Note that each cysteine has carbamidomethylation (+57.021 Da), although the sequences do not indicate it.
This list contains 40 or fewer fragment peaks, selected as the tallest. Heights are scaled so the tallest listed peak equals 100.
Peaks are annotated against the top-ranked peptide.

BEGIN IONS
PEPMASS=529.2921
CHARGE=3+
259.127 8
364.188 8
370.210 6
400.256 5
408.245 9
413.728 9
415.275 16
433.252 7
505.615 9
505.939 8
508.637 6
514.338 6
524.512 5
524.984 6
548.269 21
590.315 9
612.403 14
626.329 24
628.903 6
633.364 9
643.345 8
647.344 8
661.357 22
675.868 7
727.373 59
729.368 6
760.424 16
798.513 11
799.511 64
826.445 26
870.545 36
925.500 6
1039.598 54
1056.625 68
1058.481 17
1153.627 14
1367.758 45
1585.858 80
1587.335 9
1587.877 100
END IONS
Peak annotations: 626.33 y_5, 727.37 y_6 +T, 364.19 y_6^2, 826.45 y_7 +V, 413.73 y_7^2, 925.50 y_8 +V, 1153.63 y_10 +DI, 1367.76 y_11 +K(+86.04), 505.62 y_12^3 +F, 433.25 b_3 +AFK(+86.04), 548.27 b_4 +D, 661.36 b_5 +I, 760.42 b_6 +V, 675.87 y_11-17^2, 643.35 b_5-18, 633.36 a_5, 1585.86 precursor
Proposed sequence: AFK(+86.04)DIVVTINDHK
Est. probability: 0.80
Neutral mass: 1584.854 Da

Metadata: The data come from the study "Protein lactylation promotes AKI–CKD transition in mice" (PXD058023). Origin (species): Mus musculus. Conditions of this sample: material: kidney. Peptides were generated by digestion with trypsin. The instrument in this experiment was timsTOF Pro. Peaks come from MaxQuant's processed lists, in which most multiply charged fragments are given as 1+.